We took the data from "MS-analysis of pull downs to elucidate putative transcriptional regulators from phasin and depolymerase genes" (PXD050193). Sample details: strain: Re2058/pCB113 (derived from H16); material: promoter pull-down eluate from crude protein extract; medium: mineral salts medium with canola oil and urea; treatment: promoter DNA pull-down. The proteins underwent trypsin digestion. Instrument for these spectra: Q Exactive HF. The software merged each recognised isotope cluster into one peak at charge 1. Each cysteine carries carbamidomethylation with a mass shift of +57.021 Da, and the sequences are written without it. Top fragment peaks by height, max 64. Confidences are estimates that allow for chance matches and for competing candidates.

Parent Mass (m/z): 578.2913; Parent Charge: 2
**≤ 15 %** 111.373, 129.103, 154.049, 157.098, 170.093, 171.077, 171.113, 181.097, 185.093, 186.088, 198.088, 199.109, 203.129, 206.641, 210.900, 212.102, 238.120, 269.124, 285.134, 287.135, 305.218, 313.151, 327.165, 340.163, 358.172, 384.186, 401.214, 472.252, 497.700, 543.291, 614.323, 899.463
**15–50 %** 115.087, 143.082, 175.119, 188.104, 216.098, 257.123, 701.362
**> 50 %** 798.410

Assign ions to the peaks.
- 175.119: y1 +R
- 401.214: y3 +PE
- 472.252: y4 +A
- 543.291: y5 +A
- 614.323: y6 +A
- 701.362: y7 +S
- 798.410: y8 +P
- 899.463: y9 +T
- 143.082: b2 +AA
- 257.123: b3 +N
- 358.172: b4 +T
- 287.135: y2-NH3
- 384.186: y3-NH3
- 340.163: b4-H2O
- 115.087: a2
- 157.098: PS-CO internal
- 171.113: TP-CO internal
- 181.097: TP-H2O internal
- 185.093: PS internal
- 186.088: AN internal
- 188.104: NT-CO internal
- 198.088: NT-H2O internal
- 199.109: TP internal
- 216.098: NT internal
- 313.151: NTP internal
- 327.165: PSAA internal

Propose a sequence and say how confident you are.
1. AANTPSAAAPER [99%]

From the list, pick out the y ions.
y1, y3, y4, y5, y6, y7, y8 and y9.

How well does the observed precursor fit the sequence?
Since the calculated m/z is 578.2913, the error works out to 0.0 ppm.

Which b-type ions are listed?
b2, b3 and b4.

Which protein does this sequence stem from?
Hypothetical membrane associated protein (H16_A0141, Q0KFC8), residues 105 to 116.